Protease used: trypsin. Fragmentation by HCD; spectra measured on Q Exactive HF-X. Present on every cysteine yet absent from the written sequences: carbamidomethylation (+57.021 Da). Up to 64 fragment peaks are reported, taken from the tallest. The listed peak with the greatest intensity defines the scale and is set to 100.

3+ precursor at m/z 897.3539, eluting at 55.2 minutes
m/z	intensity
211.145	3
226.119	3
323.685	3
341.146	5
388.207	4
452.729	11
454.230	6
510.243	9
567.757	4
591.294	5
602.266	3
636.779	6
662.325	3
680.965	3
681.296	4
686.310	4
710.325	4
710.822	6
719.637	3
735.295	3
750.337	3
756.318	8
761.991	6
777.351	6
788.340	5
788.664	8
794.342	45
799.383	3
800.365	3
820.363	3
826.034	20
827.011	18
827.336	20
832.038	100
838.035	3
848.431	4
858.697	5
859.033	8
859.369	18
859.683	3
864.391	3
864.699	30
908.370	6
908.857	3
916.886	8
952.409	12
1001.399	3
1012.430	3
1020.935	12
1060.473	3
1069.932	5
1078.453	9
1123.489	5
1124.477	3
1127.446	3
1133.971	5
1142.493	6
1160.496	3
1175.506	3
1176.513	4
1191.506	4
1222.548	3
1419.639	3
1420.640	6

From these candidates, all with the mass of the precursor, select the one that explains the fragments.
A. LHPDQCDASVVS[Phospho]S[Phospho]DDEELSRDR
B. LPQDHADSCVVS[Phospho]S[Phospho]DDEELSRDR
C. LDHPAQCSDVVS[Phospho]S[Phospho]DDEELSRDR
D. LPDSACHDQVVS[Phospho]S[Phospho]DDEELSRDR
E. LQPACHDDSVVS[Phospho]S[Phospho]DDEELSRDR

Answer B: LPQDHADSCVVS[Phospho]S[Phospho]DDEELSRDR. Matched fragment ions of the b and y series: 8 for A, 13 for B, 8 for C, 8 for D and 7 for E.

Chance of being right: 99%
Ions assigned: 323.685: y5++; 388.207: y6++; 452.729: y7++; 510.243: y8++; 567.757: y9++; 211.145: b2; 454.230: b4; 591.294: b5; 662.325: b6; 777.351: b7; 864.391: b8; 1123.489: b10; 1222.548: b11; 602.266: y10-H3PO4++; 735.295: y12-H3PO4++; 908.370: y15-H3PO4++; 1001.399: y17-H3PO4++; 1069.932: y18-H3PO4++; 1127.446: y19-H3PO4++; 864.699: precursor-H3PO4+++; 341.146: internal-PQD